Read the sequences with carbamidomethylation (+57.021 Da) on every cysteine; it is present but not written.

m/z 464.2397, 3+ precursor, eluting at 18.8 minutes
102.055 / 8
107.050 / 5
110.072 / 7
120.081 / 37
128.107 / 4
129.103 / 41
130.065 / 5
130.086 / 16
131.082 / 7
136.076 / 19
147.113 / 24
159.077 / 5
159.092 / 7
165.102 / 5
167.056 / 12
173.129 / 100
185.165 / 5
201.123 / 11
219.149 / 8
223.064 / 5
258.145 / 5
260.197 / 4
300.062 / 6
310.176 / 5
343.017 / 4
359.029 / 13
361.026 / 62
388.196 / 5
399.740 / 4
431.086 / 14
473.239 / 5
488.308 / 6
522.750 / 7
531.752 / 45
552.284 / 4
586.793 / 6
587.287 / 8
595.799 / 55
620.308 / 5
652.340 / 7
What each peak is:
| m/z | ion |
|---|---|
| 173.129 | a2 |
| 595.799 | y9 2+ |
| 129.103 | y1-H2O |
| 147.113 | y1 |
| 130.086 | y1-NH3 |
| 201.123 | b2 |
| 102.055 | immonium E |
| 587.287 | y9-NH3 2+ |
| 131.082 | SA-CO internal |
| 652.340 | y10 2+ |
| 159.092 | immonium W |
| 586.793 | y9-H2O 2+ |
| 159.077 | SA internal |
| 258.145 | y2-H2O |
| 552.284 | y8 2+ |
Ranked matches: {"SLSAERERWEK": "90%"}
Modified residues: none
Calculated mass: 1389.7001 Da
Precursor mass error: -2.0 ppm
Intensity explained: 51%
Protein: Cytoplasmic dynein 1 heavy chain 1 (Dync1h1, Q9JHU4)
Residues: 3479-3489
Observed mass: 1389.697 Da
Stretches of unproven order: A4-E10

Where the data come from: Source species: Mus musculus. The sample: fraction: SAX fraction pH 3. Protease for the digest: trypsin. MS/MS fragmentation: HCD.